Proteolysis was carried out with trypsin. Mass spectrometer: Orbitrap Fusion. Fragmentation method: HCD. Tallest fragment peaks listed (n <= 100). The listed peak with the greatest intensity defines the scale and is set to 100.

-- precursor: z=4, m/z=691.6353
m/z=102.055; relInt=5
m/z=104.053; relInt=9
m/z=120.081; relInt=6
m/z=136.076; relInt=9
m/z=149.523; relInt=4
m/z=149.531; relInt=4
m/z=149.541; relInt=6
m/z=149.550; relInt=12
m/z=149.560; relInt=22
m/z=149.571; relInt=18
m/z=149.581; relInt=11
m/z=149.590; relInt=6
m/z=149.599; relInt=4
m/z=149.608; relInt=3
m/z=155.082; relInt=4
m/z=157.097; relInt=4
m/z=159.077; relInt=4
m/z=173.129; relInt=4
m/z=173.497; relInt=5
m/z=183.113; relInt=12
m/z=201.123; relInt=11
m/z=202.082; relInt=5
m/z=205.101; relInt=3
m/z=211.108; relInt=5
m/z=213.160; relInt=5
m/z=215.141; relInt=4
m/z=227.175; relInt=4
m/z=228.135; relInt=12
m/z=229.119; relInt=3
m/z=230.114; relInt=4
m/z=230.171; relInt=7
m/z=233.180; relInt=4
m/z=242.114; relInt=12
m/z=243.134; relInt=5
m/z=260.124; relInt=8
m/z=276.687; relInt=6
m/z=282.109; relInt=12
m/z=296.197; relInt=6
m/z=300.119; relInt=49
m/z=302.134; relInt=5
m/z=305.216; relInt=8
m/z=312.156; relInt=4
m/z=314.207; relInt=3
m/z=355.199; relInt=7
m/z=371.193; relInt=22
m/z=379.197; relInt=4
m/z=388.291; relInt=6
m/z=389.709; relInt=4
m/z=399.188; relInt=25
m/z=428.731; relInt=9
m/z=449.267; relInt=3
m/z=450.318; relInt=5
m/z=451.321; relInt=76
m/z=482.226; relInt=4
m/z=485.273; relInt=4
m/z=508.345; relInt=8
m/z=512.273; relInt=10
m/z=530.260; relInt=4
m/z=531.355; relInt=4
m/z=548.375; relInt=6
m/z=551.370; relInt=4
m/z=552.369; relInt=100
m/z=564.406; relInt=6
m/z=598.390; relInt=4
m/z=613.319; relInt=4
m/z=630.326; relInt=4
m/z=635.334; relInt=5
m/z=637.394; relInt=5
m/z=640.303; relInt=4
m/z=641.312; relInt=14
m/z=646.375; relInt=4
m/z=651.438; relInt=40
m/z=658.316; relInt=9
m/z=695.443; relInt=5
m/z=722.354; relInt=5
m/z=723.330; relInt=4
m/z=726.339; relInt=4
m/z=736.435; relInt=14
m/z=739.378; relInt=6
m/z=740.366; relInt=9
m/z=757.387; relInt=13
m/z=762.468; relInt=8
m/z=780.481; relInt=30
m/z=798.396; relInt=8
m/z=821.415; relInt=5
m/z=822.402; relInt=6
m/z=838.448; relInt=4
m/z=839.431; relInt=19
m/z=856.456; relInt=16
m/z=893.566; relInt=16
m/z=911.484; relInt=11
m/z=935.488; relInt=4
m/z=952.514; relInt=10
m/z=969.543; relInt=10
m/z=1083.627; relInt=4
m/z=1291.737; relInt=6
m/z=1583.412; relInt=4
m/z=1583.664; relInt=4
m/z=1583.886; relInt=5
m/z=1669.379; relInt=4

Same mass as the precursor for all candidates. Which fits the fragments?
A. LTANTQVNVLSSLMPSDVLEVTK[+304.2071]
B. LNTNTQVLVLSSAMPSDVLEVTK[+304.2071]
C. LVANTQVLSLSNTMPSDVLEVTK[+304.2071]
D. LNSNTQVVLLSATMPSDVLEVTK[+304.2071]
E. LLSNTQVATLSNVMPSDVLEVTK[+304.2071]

Answer: D (LNSNTQVVLLSATMPSDVLEVTK[+304.2071]). Totals of matched b and y ions: 9 for A, 9 for B, 9 for C, 14 for D and 10 for E.

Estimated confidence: 0.99
Identified fragments: 102.055 imm(E), 104.053 imm(M), 159.077 int SA, 173.129 int LS-CO, 183.113 int LS-H2O, 201.123 int LS, 202.082 int NS, 211.108 b2-NH3+, 213.160 int VL, 215.141 int LE-CO, 227.175 int LL, 228.135 b2+, 229.119 int EV, 230.114 int TQ, 242.114 int SAT-H2O, 243.134 int LE, 260.124 int SAT, 276.687 y2++, 282.109 int PSD-H2O, 296.197 int LLS-H2O, 300.119 int PSD, 302.134 int SDV, 305.216 whole tag, 314.207 int LLS, 399.188 int PSDV, 451.321 y1+, 512.273 int PSDVL, 530.260 b5+, 552.369 y2+, 630.326 a6+, 640.303 b6-H2O+, 641.312 int PSDVLE, 646.375 y9++, 651.438 y3+, 658.316 b6+, 739.378 b7-H2O+, 740.366 b7-NH3+, 757.387 b7+, 762.468 y4-H2O+, 780.481 y4+, 838.448 b8-H2O+, 839.431 b8-NH3+, 856.456 b8+, 893.566 y5+, 952.514 b9-NH3+, 969.543 b9+, 1291.737 y9+